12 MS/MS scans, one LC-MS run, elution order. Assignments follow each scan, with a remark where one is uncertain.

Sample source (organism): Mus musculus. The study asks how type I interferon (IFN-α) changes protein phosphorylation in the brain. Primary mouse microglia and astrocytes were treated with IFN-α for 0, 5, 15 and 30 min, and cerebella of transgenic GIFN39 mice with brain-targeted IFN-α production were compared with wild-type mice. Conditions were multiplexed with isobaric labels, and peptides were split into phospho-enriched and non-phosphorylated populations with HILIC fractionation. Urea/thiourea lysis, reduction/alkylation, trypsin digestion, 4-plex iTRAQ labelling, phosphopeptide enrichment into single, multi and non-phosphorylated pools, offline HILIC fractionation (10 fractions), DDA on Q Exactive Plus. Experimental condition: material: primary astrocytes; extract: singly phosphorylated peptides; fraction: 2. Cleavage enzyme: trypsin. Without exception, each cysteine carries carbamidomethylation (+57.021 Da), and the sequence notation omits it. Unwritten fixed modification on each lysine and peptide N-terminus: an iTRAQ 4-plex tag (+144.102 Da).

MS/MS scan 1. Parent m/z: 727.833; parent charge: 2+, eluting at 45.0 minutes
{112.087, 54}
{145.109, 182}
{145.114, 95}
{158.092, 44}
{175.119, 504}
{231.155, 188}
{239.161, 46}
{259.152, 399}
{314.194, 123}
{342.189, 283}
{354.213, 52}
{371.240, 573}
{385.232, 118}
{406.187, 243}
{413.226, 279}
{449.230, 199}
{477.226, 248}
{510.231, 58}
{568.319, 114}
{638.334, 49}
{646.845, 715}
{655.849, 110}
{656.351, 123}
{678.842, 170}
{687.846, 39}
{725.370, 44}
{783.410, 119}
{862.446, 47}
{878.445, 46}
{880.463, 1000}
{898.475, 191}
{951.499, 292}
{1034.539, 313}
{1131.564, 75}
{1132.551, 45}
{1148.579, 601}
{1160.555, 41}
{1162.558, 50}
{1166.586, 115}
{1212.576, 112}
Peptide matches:
1) NM[+15.9949]APSQQS[+79.9663]PVR (confidence 95%)
2) NM[+15.9949]APS[+79.9663]QQSPVR (confidence 5%)
Positional isomers that this scan does not fully resolve.
PTMs: oxidation on M2 and phosphorylation on S8
Molecular formula: C53[13C]3H96N18[15N]O22PS
Backbone bonds with an ion: 5 of 10
From protein: Abl interactor 2 (Abi2, P62484)
Location: 214-224
Annotation (top candidate):
mz,ion
112.087,immonium R-NH3
145.109,cleaved tag
158.092,y1-NH3
175.119,y1
231.155,a1
259.152,b1
342.189,b2-CH4SO
354.213,y3-NH3
371.240,y3
406.187,b2
413.226,b3-CH4SO
449.230,a3
477.226,b3
568.319,y5-H3PO4
678.842,precursor-H3PO4++
725.370,b6-CH4SO
783.410,y7-H3PO4
880.463,y8-H3PO4
951.499,y9-H3PO4

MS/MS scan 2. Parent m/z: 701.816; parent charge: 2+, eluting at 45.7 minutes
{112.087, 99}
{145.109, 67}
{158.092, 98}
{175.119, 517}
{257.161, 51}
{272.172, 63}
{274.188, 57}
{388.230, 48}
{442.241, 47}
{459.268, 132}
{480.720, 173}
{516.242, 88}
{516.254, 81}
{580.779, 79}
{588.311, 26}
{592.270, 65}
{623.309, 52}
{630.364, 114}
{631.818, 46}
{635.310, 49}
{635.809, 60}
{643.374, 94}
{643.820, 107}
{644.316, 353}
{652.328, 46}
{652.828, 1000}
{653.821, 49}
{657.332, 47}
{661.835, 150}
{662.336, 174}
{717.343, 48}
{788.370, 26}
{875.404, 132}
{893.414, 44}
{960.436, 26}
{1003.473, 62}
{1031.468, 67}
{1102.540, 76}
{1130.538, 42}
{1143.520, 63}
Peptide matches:
1) ERSMS[+79.9663]ENAVR (confidence 90%)
2) ERS[+79.9663]MSENAVR (confidence 10%)
Positional isomers that this scan does not fully resolve.
PTMs: phosphorylation on S5
Molecular formula: C49[13C]3H92N18[15N]O22PS
Backbone bonds with an ion: 4 of 9
From protein: Mitochondrial fission factor (Mff, Q6PCP5)
Location: 127-136
Annotation (top candidate):
mz,ion
112.087,immonium R-NH3
145.109,cleaved tag
158.092,y1-NH3
175.119,y1
257.161,y2-NH3
274.188,y2
442.241,y4-NH3
459.268,y4
480.720,b7-H3PO4++
516.242,b8-H3PO4++
516.254,y9-H3PO4++
588.311,y5
652.828,precursor-H3PO4++
657.332,y6-H3PO4
717.343,b5-H3PO4
788.370,y7-H3PO4
875.404,y8-H3PO4
960.436,b7-H3PO4
1031.468,b8-H3PO4
1130.538,b9-H3PO4

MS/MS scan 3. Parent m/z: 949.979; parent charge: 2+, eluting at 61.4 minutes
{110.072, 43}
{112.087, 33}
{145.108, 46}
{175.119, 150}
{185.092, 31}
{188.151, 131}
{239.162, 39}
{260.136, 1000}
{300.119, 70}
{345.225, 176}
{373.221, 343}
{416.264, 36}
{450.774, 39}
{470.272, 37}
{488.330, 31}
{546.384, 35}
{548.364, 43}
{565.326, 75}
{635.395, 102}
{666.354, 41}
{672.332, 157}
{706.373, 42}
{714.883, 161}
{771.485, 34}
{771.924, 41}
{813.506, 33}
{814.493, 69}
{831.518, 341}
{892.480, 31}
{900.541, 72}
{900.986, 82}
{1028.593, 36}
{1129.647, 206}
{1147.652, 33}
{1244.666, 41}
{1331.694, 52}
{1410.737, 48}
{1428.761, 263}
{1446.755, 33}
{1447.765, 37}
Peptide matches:
1) DIPSDTQS[+79.9663]PVSTKR (confidence 99%)
PTMs: phosphorylation on S8
Molecular formula: C71[13C]6H132N21[15N]2O30P
Backbone bonds with an ion: 8 of 13
From protein: Myb-binding protein 1A (Mybbp1a, Q7TPV4)
Location: 1157-1170
Annotation:
mz,ion
112.087,immonium R-NH3
145.108,cleaved tag
175.119,y1
185.092,int. PS
260.136,b1
300.119,int. PSD
345.225,a2
373.221,b2
450.774,y7-H3PO4++
470.272,b3
548.364,y3
565.326,y9-H3PO4++
635.395,y4
666.354,y11-H3PO4++
672.332,b5
714.883,y12-H3PO4++
813.506,y6-H2O
814.493,y6-NH3
831.518,y6
900.541,y7-H3PO4
900.986,precursor-H3PO4++
1028.593,y8-H3PO4
1129.647,y9-H3PO4
1244.666,y10-H3PO4
1331.694,y11-H3PO4
1428.761,y12-H3PO4

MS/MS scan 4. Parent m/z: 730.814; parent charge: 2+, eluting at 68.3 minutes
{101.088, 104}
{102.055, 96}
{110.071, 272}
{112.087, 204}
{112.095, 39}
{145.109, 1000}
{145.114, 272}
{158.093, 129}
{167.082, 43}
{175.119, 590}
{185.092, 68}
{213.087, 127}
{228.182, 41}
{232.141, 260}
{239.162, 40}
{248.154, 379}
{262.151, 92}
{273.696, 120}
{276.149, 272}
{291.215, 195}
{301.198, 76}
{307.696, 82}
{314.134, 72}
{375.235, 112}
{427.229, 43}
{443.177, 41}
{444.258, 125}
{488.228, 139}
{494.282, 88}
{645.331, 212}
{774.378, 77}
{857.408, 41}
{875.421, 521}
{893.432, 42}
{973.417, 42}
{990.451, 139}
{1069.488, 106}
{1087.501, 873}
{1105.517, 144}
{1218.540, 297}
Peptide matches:
1) MPDTESNS[+79.9663]LSR (confidence 90%)
2) MPDTES[+79.9663]NSLSR (confidence 10%)
Positional isomers that this scan does not fully resolve.
PTMs: phosphorylation on S8
Molecular formula: C52[13C]3H94N16[15N]O25PS
Backbone bonds with an ion: 5 of 10
From protein: Band 4.1-like protein 4A (Epb41l4a, P52963)
Location: 297-307
Annotation (top candidate):
mz,ion
102.055,immonium E
112.087,immonium R-NH3
145.109,cleaved tag
158.093,y1-NH3
175.119,y1
185.092,int. PD-CO
213.087,int. PD
248.154,a1
262.151,y2
276.149,b1
314.134,int. PDT
375.235,y3
443.177,int. PDTE
444.258,y4-H3PO4
488.228,b3
645.331,y6-H3PO4
774.378,y7-H3PO4
875.421,y8-H3PO4
990.451,y9-H3PO4
1087.501,y10-H3PO4

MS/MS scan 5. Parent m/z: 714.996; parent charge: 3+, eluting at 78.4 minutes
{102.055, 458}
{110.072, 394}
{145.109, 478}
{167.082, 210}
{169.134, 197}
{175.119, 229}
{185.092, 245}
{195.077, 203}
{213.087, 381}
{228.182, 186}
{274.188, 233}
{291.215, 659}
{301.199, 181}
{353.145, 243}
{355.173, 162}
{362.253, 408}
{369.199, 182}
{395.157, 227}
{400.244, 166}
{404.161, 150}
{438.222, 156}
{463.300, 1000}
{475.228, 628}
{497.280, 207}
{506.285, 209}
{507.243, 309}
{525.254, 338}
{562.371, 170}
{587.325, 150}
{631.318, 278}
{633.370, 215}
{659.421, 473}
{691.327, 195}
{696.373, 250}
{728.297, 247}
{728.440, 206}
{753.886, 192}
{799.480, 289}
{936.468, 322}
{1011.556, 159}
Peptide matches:
1) SHSS[+79.9663]PSLNPDAS[+79.9663]PVTAK (confidence 50%)
2) SHS[+79.9663]SPSLNPDAS[+79.9663]PVTAK (confidence 40%)
3) SHSSPS[+79.9663]LNPDAS[+79.9663]PVTAK (confidence 10%)
Positional isomers that this scan does not fully resolve.
From protein: PH and SEC7 domain-containing protein 3 (Psd3, Q2PFD7)
Location: 998-1014
Annotation (top candidate):
mz,ion
110.072,immonium H
145.109,cleaved tag
167.082,int. PS-H2O
185.092,int. PS
213.087,int. PD
274.188,y1-NH3
291.215,y1
355.173,b6-H3PO4++
362.253,y2
369.199,b2
395.157,b6-H2O++
400.244,y7-H3PO4++
404.161,b6++
438.222,b3-H2O
463.300,y3
506.285,y9-H3PO4++
525.254,b4-H3PO4
562.371,y4
659.421,y5
728.440,y6-H3PO4
799.480,y7-H3PO4
936.468,b8-H3PO4
1011.556,y9-H3PO4

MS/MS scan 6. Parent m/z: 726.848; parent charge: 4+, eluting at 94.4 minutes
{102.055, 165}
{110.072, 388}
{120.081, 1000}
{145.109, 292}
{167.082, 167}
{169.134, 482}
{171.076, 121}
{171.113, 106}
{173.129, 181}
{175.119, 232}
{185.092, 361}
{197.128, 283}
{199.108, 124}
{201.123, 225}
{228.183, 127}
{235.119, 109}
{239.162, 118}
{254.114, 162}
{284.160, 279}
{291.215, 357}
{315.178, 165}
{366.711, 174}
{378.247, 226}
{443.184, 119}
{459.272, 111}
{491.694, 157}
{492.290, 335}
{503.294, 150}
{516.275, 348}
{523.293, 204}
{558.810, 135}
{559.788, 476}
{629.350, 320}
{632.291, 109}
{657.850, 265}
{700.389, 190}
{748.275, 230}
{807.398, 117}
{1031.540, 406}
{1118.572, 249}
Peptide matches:
1) HS[+79.9663]SETFSSTTTVTPVSPSFAHNSK (confidence 40%)
2) HSS[+79.9663]ETFSSTTTVTPVSPSFAHNSK (confidence 35%)
3) HSSET[+79.9663]FSSTTTVTPVSPSFAHNSK (confidence 5%)
Positional isomers that this scan does not fully resolve.
Annotation (top candidate):
mz,ion
102.055,immonium E
110.072,immonium H
120.081,immonium F
145.109,cleaved tag
167.082,int. SP-H2O
169.134,int. PV-CO
171.113,int. TP-CO
173.129,int. TV-CO
185.092,int. SP
197.128,int. PV
199.108,int. TP
201.123,int. TV
284.160,int. PVS
291.215,y1
315.178,y4++
378.247,y2
491.694,b7-H2O++
492.290,y3
516.275,y8++
559.788,y9++
629.350,y4
657.850,y11++
700.389,y5
748.275,b5-H2O
1031.540,y8
1118.572,y9

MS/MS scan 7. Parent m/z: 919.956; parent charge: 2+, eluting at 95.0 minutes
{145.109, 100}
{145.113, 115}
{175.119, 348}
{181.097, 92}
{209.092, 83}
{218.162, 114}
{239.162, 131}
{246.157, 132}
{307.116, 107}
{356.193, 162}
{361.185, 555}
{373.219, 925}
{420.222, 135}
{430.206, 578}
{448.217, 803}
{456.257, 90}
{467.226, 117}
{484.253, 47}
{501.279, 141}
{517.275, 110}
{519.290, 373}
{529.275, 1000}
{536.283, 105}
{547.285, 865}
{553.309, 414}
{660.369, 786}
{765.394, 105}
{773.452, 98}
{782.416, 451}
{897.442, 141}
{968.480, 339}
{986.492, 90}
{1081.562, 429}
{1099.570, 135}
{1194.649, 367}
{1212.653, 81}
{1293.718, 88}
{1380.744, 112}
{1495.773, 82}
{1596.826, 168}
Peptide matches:
1) TDSVIIADQTPT[+79.9663]PTR (confidence 95%)
PTMs: phosphorylation on T12
Molecular formula: C72[13C]3H128N20[15N]O30P
Backbone bonds with an ion: 8 of 14
Annotation:
mz,ion
145.109,cleaved tag
175.119,y1
218.162,a1
246.157,b1
356.193,y3-NH3
361.185,b2
373.219,y3
420.222,a3
430.206,b3-H2O
448.217,b3
456.257,y4-H3PO4
519.290,a4
529.275,b4-H2O
547.285,b4
553.309,y5-H3PO4
660.369,b5
773.452,b6
782.416,y7-H3PO4
897.442,y8-H3PO4
968.480,y9-H3PO4
1081.562,y10-H3PO4
1194.649,y11-H3PO4
1293.718,y12-H3PO4
1380.744,y13-H3PO4
1495.773,y14-H3PO4

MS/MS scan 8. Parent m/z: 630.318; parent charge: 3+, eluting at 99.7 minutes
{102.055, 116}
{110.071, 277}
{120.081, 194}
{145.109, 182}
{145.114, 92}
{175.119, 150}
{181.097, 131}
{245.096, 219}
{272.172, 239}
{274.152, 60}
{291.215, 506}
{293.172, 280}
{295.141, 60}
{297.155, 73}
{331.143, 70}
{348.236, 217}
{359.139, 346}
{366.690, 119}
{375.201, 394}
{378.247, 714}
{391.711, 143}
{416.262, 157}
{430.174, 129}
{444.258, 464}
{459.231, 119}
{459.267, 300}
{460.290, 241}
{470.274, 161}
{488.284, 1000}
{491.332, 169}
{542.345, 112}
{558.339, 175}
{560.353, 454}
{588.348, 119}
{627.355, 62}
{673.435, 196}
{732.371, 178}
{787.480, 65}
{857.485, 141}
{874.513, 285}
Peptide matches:
1) ETIPM[+15.9949]NASNLS[+79.9663]LSK (confidence 99%)
PTMs: oxidation on M5 and phosphorylation on S11
Molecular formula: C71[13C]6H134N19[15N]2O29PS
Backbone bonds with an ion: 7 of 13
From protein: Tumor necrosis factor receptor superfamily member 6 (Fas, P25446)
Location: 210-223
Annotation:
mz,ion
102.055,immonium E
145.109,cleaved tag
245.096,int. PM[+15.9949]
274.152,b1
291.215,y1
359.139,int. PM[+15.9949]N
375.201,b2
378.247,y2
430.174,int. PM[+15.9949]NA
459.231,int. TIPM[+15.9949]
460.290,a3
470.274,b3-H2O
488.284,b3
491.332,y3
560.353,y4-H3PO4
673.435,y5-H3PO4
732.371,b5
787.480,y6-H3PO4
874.513,y7-H3PO4

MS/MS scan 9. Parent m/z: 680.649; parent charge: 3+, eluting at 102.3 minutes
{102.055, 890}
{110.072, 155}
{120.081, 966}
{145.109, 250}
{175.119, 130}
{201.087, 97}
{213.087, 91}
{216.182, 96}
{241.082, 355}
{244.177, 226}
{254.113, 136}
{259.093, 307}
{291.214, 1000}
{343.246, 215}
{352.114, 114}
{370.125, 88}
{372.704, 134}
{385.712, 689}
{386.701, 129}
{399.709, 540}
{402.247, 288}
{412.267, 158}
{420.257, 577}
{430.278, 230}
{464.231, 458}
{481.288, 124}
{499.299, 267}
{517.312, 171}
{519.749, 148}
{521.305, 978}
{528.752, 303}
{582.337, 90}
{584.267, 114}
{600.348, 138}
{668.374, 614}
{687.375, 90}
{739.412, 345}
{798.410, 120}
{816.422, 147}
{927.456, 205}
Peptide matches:
1) VVSST[+79.9663]SEEEEAFTEK (confidence 45%)
2) VVSSTS[+79.9663]EEEEAFTEK (confidence 45%)
3) VVSS[+79.9663]TSEEEEAFTEK (confidence 5%)
Positional isomers that this scan does not fully resolve.
From protein: Oxidation resistance protein 1 (Oxr1, Q4KMM3)
Location: 199-213
Annotation (top candidate):
mz,ion
102.055,immonium E
120.081,immonium F
145.109,cleaved tag
201.087,int. EA
216.182,a1
241.082,int. EE-H2O
244.177,b1
259.093,int. EE
291.214,y1
343.246,b2
402.247,y2-H2O
412.267,b3-H2O
420.257,y2
430.278,b3
499.299,b4-H2O
517.312,b4
521.305,y3
600.348,b5-H3PO4
668.374,y4
687.375,b6-H3PO4
739.412,y5
816.422,b7-H3PO4

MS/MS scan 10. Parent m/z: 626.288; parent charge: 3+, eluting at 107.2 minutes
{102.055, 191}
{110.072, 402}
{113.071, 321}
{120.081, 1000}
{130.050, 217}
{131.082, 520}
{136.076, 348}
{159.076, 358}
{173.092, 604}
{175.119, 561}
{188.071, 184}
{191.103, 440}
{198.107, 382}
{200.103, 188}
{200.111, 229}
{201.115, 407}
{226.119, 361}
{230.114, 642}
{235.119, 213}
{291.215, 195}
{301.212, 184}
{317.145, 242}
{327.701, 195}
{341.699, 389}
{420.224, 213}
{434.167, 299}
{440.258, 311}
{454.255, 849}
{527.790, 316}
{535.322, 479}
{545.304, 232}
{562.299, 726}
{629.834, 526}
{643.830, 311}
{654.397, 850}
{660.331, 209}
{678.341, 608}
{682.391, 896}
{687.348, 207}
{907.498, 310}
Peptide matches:
1) RPHFPQFS[+79.9663]YSASGTA (confidence 98%)
PTMs: phosphorylation on S8
Molecular formula: C79[13C]3H118N22[15N]O26P
Backbone bonds with an ion: 6 of 14
From protein: RAC-alpha serine/threonine-protein kinase (Akt1, P31750)
Location: 466-480
Annotation:
mz,ion
110.072,immonium H
120.081,immonium F
131.082,int. SA-CO
136.076,immonium Y
159.076,int. SA
173.092,y2-H2O
191.103,y2
226.119,int. PQ
230.114,y3-H2O
235.119,int. PH
301.212,b1
317.145,y4-H2O
341.699,b4++
454.255,b6++
527.790,b7++
535.322,b3
562.299,b8-H3PO4++
643.830,b9-H3PO4++
654.397,a4
682.391,b4
687.348,b10-H3PO4++
907.498,b6

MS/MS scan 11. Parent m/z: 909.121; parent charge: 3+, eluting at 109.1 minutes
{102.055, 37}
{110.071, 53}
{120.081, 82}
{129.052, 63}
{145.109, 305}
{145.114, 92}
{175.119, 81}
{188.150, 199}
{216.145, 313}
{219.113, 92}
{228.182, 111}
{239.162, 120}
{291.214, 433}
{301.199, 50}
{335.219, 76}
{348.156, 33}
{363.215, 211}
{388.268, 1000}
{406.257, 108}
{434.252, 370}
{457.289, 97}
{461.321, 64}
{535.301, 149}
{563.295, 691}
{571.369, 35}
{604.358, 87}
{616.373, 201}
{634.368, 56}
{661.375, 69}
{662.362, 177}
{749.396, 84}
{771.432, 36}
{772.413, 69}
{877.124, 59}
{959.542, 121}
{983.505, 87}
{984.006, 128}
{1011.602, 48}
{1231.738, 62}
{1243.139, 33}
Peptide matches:
1) AFAEVSSTETNDKGLQGFS[+79.9663]PK (confidence 99%)
PTMs: phosphorylation on S19
Molecular formula: C108[13C]9H186N28[15N]3O41P
Backbone bonds with an ion: 9 of 20
From protein: Kinesin-like protein KIF15 (Kif15, Q6P9L6)
Location: 550-570
Annotation:
mz,ion
102.055,immonium E
120.081,immonium F
145.109,cleaved tag
188.150,a1
216.145,b1
219.113,int. FA
291.214,y1
335.219,a2
348.156,int. FAE
363.215,b2
388.268,y2
406.257,a3
434.252,b3
457.289,y3-H3PO4
535.301,a4
563.295,b4
571.369,int. KGLQ
604.358,y4-H3PO4
616.373,y9-H3PO4++
634.368,a5
661.375,y5-H3PO4
662.362,b5
749.396,b6
959.542,y8-H3PO4
983.505,y16-H3PO4++
984.006,b16++
1231.738,y9-H3PO4

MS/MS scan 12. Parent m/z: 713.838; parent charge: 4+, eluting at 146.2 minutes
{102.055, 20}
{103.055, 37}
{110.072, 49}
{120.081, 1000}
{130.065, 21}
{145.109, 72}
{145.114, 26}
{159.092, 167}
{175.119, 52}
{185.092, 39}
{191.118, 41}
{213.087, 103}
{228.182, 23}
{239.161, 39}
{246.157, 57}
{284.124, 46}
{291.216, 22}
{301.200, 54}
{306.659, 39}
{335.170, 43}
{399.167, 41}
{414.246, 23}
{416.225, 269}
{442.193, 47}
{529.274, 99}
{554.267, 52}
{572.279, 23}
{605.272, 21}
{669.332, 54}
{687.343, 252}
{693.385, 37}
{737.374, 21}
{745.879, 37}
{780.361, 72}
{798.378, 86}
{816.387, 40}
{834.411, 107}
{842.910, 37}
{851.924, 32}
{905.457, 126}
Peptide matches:
1) TPADTGFAFPDWAYKPESS[+79.9663]PGSR (confidence 80%)
2) TPADTGFAFPDWAYKPES[+79.9663]SPGSR (confidence 15%)
Positional isomers that this scan does not fully resolve.
From protein: ETS domain-containing transcription factor ERF (Erf, P70459)
Location: 3-25
Annotation (top candidate):
mz,ion
102.055,immonium E
120.081,immonium F
145.109,cleaved tag
159.092,immonium W
175.119,y1
185.092,int. PD-CO
213.087,int. PD
246.157,b1
284.124,int. PAD
399.167,int. PDW
414.246,b3
416.225,y4
442.193,int. PADTG
529.274,b4
572.279,y6-H3PO4
669.332,b6-H2O
687.343,b6
693.385,int. WAYK
745.879,y12-H3PO4++
798.378,y8-H3PO4
834.411,b7
851.924,y14-H3PO4++
905.457,b8